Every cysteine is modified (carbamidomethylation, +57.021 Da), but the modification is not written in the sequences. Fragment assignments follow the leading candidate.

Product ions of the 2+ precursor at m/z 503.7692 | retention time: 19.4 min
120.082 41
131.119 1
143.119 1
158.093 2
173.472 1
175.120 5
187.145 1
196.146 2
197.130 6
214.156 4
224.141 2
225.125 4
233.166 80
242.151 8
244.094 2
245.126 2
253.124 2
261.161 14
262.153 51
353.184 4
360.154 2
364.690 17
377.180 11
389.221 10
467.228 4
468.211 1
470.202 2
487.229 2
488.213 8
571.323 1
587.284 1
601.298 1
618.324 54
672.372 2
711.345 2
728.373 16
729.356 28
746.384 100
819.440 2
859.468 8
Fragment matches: y1 at 175.12; y2 at 262.15; y3 at 377.18; y4²⁺ at 253.12; y5 at 618.32; y6 at 746.38; y7 at 859.47; b2 at 261.16; b3 at 389.22; y1-NH3 at 158.09; y2-NH3 at 245.13; y3-NH3 at 360.15; y4-H2O at 487.23; y4-NH3 at 488.21; y5-NH3 at 601.30; y6-NH3 at 729.36; y6-H2O²⁺ at 364.69; a2 at 233.17; int. IQ-CO at 214.16; int. IQ at 242.15; int. QD at 244.09; immonium F at 120.08
Interpretation: FIQLQDSR (high)
Modified residues: none | Elemental formula: C44H71N13O14 | Mass error: -0.5 ppm | Intensity explained: 89% | Residues the ladder does not order: none

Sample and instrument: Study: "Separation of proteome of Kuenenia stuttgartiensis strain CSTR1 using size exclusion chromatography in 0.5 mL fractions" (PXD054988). In terms of species, the sample is from Candidatus Kuenenia stuttgartensis. Recorded for this sample: run type: fraction series; strain: CSTR1; material: cell extract; extract: size exclusion fraction F4 (0.5 mL); fraction: F4. Proteins were digested with trypsin. Tandem mass spectra were obtained on Orbitrap Fusion by means of HCD fragmentation.